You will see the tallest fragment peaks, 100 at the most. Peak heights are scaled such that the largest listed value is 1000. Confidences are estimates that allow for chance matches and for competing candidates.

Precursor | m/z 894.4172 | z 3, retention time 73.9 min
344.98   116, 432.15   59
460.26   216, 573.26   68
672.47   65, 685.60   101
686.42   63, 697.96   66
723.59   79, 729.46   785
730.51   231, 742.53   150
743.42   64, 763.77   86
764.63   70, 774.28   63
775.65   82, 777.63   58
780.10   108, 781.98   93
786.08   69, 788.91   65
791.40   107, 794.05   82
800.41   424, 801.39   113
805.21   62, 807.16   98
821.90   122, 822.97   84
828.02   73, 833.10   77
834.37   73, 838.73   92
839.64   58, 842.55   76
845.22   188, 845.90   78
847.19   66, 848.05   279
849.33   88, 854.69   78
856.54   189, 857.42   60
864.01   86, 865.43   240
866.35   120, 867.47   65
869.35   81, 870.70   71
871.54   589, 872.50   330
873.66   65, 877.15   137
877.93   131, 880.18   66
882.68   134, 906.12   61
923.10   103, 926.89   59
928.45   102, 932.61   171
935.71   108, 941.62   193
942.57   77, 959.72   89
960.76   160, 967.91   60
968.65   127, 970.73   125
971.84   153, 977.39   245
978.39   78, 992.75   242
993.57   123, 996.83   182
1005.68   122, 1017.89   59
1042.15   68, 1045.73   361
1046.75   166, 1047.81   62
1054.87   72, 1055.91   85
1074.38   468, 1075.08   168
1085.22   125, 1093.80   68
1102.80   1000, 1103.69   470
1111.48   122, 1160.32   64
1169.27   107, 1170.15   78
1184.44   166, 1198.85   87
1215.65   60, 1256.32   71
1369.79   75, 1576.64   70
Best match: EANYGYNAGTGAYEDLVAAGVIDPTK with a sodium ion in place of a proton (+21.982 Da) (unlocalised) - probable, 90%
Protein: Chaperonin GroEL (groEL, A0A4Q0T1Q6)
Peak labels:
- y4, 460.26
- y5, 573.26
- y6, 672.47
- y7, 729.46
- y8, 800.41
- y9, 871.54
- y10, 970.73
- y12, 1198.85
- y19++, 935.71
- y20++, 992.75
- y21++, 1074.38
- y22++, 1102.80
- y23++, 1184.44
- b14++, 742.53
- b16++, 856.54
- b17++, 906.12
- b18++, 941.62
- b19++, 977.39
- b20++, 1005.68
- b22++, 1111.48
- b23++, 1169.27
- b8-H2O, 865.43
- b18-H2O++, 932.61
- b19-H2O++, 967.91
- y7 iso1, 730.51
- y8 iso1, 801.39
- b8-H2O iso1, 866.35
- y9 iso1, 872.50

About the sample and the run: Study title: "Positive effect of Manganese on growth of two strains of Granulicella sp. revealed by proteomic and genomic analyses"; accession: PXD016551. The sample material stems from Granulicella sp. Cells bead-beaten in TE buffer, cytosolic proteins separated by SDS-PAGE, lanes cut into 10 slices, in-gel trypsin digestion; EASY-nLC II 76 min gradient, LTQ Orbitrap Velos, data-dependent top-20 CID, positive mode. The sample: strain: WH15; genome: CP042596; material: cells (cytosolic protein extract); time: day 4 of growth; medium: PSYL5 medium. Protease used: trypsin. Instrument used: LTQ Orbitrap Velos. Fragmentation used: CID. Fragment tolerance: 0.5 m/z.